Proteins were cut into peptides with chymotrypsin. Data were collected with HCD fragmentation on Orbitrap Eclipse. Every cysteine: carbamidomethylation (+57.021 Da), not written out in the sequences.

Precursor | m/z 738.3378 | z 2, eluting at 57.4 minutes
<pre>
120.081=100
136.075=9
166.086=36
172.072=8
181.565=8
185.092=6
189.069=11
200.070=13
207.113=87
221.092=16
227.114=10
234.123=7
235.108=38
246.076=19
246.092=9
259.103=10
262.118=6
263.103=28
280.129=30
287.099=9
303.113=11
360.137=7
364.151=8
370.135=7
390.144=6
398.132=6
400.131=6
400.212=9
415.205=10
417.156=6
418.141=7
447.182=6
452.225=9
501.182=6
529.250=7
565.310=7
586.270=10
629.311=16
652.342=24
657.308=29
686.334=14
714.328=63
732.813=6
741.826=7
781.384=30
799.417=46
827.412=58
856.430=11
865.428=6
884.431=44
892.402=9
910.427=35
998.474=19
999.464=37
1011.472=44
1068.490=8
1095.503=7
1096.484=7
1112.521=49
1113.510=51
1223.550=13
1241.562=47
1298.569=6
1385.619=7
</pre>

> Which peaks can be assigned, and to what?
y(3) at 452.23 | y(4) at 565.31 | y(5) at 652.34 | y(6) at 781.38 | y(7) at 910.43 | y(8) at 1011.47 | y(9) at 1112.52 | y(10) at 1241.56 | b(2) at 235.11 | b(3) at 364.15 | y(9)-NH3 at 1095.50 | y(10)-H2O at 1223.55 | a(2) at 207.11 | int. TEE at 360.14 | imm F at 120.08 | imm Y at 136.08

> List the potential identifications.
SFETTEESLRNY
P(correct): 0.99

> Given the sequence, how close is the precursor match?
We calculate m/z 738.3361, so the error is +2.3 ppm.

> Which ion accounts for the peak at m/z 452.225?
That's y(3) at m/z 452.225, in other words the last 3 residues (RNY), charge 1+.

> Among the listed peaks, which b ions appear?
b2 and b3.

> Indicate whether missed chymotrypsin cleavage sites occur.
Missed sites: 2, after F2 and L9.